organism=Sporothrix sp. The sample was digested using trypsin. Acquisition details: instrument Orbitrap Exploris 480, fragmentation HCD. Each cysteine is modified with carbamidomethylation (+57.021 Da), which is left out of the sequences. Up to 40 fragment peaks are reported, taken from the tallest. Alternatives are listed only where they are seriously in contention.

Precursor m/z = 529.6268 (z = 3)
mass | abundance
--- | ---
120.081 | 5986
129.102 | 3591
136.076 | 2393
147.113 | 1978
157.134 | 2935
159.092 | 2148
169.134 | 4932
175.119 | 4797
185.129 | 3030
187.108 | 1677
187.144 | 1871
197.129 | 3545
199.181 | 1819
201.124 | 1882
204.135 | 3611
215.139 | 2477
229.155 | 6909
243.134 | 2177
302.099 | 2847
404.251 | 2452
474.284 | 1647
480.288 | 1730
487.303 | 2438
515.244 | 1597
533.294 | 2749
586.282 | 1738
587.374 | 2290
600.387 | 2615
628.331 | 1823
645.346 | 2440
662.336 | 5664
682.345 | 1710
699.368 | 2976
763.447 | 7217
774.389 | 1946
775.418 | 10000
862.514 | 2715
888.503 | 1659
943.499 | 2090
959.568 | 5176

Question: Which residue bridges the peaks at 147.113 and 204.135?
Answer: The gap is 57.022, which matches glycine (G), residue mass 57.021.

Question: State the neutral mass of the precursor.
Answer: Subtract 1.00728 from the m/z and multiply the result by 3: 1585.859 Da.

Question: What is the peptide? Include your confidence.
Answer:
* IALTDNAIIEESLGK - firm, 99%

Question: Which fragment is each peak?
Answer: y1 at 147.113, y2 at 204.135, y4 at 404.251, y5 at 533.294, y6 at 662.336, y7 at 775.418, y8 at 888.503, b2 at 185.129, b6 at 628.331, b7 at 699.368, y1-H2O at 129.102, y2-NH3 at 187.108, b7-NH3 at 682.345, a2 at 157.134

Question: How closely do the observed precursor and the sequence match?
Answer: The mass error is +1.4 ppm, as the calculated m/z is 529.6260.

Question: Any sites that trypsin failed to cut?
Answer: Zero missed sites.

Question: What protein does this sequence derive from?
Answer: 60S ribosomal protein L7 (RPL7, A0ABP0B6Q7, Sporothrix eucalyptigena), residues 169 to 183.